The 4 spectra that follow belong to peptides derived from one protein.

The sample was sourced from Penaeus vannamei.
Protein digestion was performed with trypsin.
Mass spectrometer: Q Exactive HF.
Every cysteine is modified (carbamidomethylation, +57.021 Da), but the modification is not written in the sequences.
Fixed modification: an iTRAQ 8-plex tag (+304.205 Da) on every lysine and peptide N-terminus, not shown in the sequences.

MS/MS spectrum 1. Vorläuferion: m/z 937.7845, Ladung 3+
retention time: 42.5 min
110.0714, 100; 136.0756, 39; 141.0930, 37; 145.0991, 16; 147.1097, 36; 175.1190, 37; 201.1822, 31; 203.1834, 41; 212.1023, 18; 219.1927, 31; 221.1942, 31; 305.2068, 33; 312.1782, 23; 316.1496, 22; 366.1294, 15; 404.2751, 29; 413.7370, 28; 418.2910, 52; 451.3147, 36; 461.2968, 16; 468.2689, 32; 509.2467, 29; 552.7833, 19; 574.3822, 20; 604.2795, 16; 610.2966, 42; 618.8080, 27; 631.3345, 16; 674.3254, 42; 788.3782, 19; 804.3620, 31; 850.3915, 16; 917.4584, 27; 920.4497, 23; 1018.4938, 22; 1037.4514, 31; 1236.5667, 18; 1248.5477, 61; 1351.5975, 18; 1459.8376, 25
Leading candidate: VGIHDYDDQLDSMTLAEYEHR
Reliability: 99%
Peak annotations: immonium H 110.0714, immonium Y 136.0756, y1+ 175.1190, y2+ 312.1782, internal LDS 316.1496, b1+ 404.2751, b5++ 413.7370, b2+ 461.2968, b7++ 552.7833, b3+ 574.3822, y4+ 604.2795, b8++ 610.2966, b9++ 674.3254, b11++ 788.3782, y6+ 804.3620, y7+ 917.4584, y8+ 1018.4938, y10+ 1236.5667, y11+ 1351.5975

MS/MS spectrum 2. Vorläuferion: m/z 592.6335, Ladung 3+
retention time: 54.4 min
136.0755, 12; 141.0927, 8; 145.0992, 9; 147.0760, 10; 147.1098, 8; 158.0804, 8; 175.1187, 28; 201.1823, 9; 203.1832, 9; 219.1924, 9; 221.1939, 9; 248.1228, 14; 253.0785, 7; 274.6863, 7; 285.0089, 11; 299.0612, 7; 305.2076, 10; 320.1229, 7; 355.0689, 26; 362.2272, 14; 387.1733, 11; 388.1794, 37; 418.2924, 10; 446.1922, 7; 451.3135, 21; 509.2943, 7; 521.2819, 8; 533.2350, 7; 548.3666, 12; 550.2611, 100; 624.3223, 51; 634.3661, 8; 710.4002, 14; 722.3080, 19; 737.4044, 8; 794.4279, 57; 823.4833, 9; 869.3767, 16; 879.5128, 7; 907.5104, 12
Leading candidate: GFDLGLFGDPYDR
Reliability: 99%
Peak annotations: immonium Y 136.0755, y1+ 175.1187, cleaved tag 305.2076, internal FGD 320.1229, b1+ 362.2272, b2+ 509.2943, y4-NH3+ 533.2350, y4+ 550.2611, b3+ 624.3223, y6+ 722.3080, b4+ 737.4044, b5+ 794.4279, y7+ 869.3767, a6+ 879.5128, b6+ 907.5104

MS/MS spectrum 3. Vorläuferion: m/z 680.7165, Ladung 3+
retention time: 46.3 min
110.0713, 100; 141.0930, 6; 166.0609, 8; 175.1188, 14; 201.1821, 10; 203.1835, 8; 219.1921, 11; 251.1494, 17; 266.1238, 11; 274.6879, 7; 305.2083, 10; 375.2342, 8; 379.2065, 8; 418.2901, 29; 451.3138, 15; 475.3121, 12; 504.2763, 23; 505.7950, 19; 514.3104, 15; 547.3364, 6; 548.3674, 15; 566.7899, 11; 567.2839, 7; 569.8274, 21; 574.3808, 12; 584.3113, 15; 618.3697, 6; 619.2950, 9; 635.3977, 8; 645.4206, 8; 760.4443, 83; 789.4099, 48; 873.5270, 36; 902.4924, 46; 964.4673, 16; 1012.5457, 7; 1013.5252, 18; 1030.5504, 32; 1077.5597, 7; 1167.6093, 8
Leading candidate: LGVADIHQLGLDEVTR
Reliability: 99%
Peak annotations: immonium H 110.0713, y1+ 175.1188, internal IH 251.1494, internal HQ 266.1238, y3+ 375.2342, internal IHQ 379.2065, b1+ 418.2901, b2+ 475.3121, y4+ 504.2763, b7++ 505.7950, b8++ 569.8274, b3+ 574.3808, y10++ 584.3113, y5+ 619.2950, b4+ 645.4206, b5+ 760.4443, y7+ 789.4099, b6+ 873.5270, y8+ 902.4924, y9-H2O+ 1012.5457, y9-NH3+ 1013.5252, y9+ 1030.5504, y10+ 1167.6093

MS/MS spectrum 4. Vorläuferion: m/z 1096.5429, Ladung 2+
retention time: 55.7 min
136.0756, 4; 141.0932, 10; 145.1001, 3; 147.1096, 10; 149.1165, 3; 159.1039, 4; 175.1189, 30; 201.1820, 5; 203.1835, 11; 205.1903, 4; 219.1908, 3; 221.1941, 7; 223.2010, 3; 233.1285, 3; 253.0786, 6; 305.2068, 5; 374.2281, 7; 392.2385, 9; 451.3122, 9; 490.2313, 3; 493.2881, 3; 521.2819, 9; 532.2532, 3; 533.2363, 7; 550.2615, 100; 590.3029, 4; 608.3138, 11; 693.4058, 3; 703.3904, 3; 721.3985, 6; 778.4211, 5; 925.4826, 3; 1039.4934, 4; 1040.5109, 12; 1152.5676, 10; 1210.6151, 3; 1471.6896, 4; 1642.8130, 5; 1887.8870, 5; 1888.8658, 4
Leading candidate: SESLGFDLGLFGDPYDR
Reliability: 99%
Peak annotations: immonium Y 136.0756, y1+ 175.1189, b1+ 392.2385, a2+ 493.2881, b2+ 521.2819, y4-H2O+ 532.2532, y4-NH3+ 533.2363, y4+ 550.2615, b3-H2O+ 590.3029, b3+ 608.3138, a4+ 693.4058, b4-H2O+ 703.3904, b4+ 721.3985, b5+ 778.4211, b6+ 925.4826, y9+ 1039.4934, b7+ 1040.5109, y10+ 1152.5676, b9+ 1210.6151, y13+ 1471.6896, b13+ 1642.8130

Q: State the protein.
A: DUF885 domain-containing protein (C7M84_004121, A0A3R7MBE1).

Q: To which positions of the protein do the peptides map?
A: VGIHDYDDQLDSMTLAEYEHR (47-67), LGVADIHQLGLDEVTR (276-291), SESLGFDLGLFGDPYDR (459-475), GFDLGLFGDPYDR (463-475).

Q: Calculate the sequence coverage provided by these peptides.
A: The peptides include 54 of the 592 residues of the protein (9%).